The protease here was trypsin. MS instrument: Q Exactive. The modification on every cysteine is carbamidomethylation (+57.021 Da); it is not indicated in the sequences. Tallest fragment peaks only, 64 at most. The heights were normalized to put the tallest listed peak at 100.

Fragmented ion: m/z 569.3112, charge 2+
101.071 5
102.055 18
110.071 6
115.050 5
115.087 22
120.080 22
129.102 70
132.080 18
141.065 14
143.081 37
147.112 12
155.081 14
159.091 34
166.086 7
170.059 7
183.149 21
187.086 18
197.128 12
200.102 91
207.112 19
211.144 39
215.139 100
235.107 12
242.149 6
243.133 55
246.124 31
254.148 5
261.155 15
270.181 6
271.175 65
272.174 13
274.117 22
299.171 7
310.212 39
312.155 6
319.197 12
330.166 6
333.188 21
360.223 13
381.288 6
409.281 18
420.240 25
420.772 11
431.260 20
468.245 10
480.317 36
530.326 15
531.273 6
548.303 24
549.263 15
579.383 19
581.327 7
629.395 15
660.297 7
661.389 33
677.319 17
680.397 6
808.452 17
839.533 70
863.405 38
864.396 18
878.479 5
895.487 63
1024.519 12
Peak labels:
mz,ion
101.071,immonium Q
102.055,immonium E
120.080,immonium F
129.102,y_1-H2O
147.112,y_1
215.139,a_2
243.133,b_2
312.155,b_3-H2O
319.197,y_3
330.166,b_3
420.240,y_4
531.273,y_5-NH3
548.303,y_5
661.389,y_6
808.452,y_7
895.487,y_8
Possible sequences:
1. LESFLQTATK: 0.99
Molecular formula: C51H84N12O17
Error: +0.1 ppm
Share of listed intensity explained: 33%
Neutral mass: 1136.608 Da
Residues whose order the peaks leave open: L1-E2, A8-T9
Probable co-eluting peptide: AAGVPLVVAVNK, 2+, precursor 569.35. Ions: b_2 143.081, b_3 200.102, y_2 261.155, b_4 299.171, y_3 360.223, y_4 431.260, y_5 530.326, y_6 629.395, y_8 839.533